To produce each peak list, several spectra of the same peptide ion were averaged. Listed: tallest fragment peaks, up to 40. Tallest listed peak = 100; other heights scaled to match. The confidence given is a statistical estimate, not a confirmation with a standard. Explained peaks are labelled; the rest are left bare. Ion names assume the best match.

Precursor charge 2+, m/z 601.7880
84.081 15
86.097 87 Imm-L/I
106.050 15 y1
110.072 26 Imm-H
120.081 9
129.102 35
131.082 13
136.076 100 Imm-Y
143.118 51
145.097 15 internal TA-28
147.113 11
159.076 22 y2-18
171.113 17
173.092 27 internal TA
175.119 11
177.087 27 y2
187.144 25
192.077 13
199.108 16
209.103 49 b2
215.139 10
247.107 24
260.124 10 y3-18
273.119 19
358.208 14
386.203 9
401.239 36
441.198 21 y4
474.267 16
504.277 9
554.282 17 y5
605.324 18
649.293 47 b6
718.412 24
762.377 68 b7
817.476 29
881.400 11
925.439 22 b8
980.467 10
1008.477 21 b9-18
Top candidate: AHPDVELYTAS (secure)
Modifications: none
Elemental formula: C53H79N13O19
Calculated monoisotopic mass: 1201.5615 Da
Matched intensity: 56%
Protein match: Uracil phosphoribosyltransferase (upp, P0A8F0)
Location: 172-182
Residues whose order the peaks leave open: A1-H2, P3-E6

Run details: The sample is from Escherichia coli. Peptide fragmentation: HCD.